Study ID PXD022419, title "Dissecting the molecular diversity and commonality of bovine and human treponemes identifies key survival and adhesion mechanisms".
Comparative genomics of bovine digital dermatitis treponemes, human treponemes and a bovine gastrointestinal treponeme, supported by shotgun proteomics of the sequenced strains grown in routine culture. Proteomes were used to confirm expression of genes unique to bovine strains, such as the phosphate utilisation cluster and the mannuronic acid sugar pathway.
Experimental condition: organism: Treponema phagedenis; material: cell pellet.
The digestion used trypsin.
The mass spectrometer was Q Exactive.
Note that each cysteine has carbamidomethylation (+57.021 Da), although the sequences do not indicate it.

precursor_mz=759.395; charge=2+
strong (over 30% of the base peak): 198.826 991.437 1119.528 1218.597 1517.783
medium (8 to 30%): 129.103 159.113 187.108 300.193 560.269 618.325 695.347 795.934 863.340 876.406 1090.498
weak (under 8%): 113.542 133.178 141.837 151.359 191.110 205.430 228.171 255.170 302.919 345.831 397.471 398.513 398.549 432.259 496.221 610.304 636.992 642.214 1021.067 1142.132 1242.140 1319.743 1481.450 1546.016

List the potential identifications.
* SVIVKDEEGEERK | 0.99

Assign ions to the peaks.
129.103 y1-18; 159.113 a2; 187.108 b2; 228.171 VK internal; 300.193 b3; 432.259 y3; 496.221 y8^2+; 560.269 y9^2+; 618.325 y5; 876.406 y7; 991.437 y8; 1119.528 y9; 1218.597 y10; 1517.783 parent

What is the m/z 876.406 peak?
The identity of the m/z 876.406 peak is y7: the last 7 residues (EEGEERK), charge 1+.

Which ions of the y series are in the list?
y3, y5, y7, y8, y9 and y10.

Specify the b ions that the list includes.
b2 and b3.

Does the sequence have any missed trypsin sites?
It contains 2, located after K5 and R12.